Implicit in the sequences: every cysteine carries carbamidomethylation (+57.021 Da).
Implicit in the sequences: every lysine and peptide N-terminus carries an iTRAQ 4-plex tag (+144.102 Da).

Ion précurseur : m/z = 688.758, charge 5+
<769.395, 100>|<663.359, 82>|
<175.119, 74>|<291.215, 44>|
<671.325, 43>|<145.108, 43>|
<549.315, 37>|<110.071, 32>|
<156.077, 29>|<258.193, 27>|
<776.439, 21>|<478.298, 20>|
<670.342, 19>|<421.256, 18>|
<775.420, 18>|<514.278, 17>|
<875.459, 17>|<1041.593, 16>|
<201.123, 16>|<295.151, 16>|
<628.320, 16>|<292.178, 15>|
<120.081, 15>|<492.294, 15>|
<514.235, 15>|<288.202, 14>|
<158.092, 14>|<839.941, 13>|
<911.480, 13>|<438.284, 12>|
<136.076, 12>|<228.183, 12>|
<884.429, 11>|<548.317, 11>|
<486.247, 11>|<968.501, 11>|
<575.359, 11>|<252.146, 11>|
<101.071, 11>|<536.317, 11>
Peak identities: y1 at 175.119, y5 at 514.278, y8 at 769.395, y9 at 1041.593, y14^2 at 775.420, y15^2 at 839.941, y16^2 at 875.459, b1 at 258.193, b2 at 421.256, b3 at 549.315, b4 at 663.359, b5 at 776.439, y1-17 at 158.092, internal SL at 201.123, imm(Q) at 101.071, imm(H) at 110.071, imm(Y) at 136.076, intact tag at 145.108
Potential peptides:
1. IYQNIQDGSLDLDAAESGVQHKPSAPQGGR (75%)
2. IYQNIQDGSLDLNAAESGVQHKPSAPQGGR via the M+1 peak (15%)
More than one peptide fits the precursor and some of the fragments.

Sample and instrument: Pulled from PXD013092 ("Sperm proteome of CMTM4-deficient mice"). The sample is from Mus musculus. Recorded for this sample: material: sperm; itraq mix: Cmtm4 knockout and wild type. Peptides were produced with trypsin as the protease. Data acquired on Q Exactive.